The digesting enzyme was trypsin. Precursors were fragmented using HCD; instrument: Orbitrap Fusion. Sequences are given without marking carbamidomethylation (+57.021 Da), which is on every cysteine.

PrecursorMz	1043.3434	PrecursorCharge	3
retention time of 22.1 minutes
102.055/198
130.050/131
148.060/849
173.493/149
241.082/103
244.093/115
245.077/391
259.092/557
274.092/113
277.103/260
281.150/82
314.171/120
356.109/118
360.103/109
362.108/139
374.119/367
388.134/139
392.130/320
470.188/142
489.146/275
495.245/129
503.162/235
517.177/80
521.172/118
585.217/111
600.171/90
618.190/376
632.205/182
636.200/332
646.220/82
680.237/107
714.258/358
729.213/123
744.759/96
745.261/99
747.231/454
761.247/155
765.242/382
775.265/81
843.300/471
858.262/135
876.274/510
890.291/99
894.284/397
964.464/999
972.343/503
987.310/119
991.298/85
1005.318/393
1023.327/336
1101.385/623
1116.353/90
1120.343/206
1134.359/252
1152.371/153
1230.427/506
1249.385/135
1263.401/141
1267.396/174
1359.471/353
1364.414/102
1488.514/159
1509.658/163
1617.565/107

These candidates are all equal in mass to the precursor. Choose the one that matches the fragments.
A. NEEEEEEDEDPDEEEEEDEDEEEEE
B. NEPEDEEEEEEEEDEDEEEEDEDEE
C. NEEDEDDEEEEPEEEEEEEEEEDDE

B (NEPEDEEEEEEEEDEDEEEEDEDEE).

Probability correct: 0.99
What each peak is: 102.055 -> immonium E, 130.050 -> y1-H2O, 148.060 -> y1, 244.093 -> b2, 245.077 -> internal ED, 259.092 -> y2-H2O, 277.103 -> y2, 360.103 -> internal DED, 374.119 -> y3-H2O, 388.134 -> internal EEE, 392.130 -> y3, 470.188 -> b4, 489.146 -> internal EDED, 503.162 -> y4-H2O, 517.177 -> internal EEEE, 521.172 -> y4, 585.217 -> b5, 618.190 -> y5-H2O, 636.200 -> y5, 714.258 -> b6, 747.231 -> y6-H2O, 765.242 -> y6, 843.300 -> b7, 876.274 -> y7-H2O, 894.284 -> y7, 972.343 -> b8, 1005.318 -> y8-H2O, 1023.327 -> y8, 1101.385 -> b9, 1134.359 -> y9-H2O, 1152.371 -> y9, 1230.427 -> b10, 1249.385 -> y10-H2O, 1267.396 -> y10, 1359.471 -> b11, 1488.514 -> b12, 1617.565 -> b13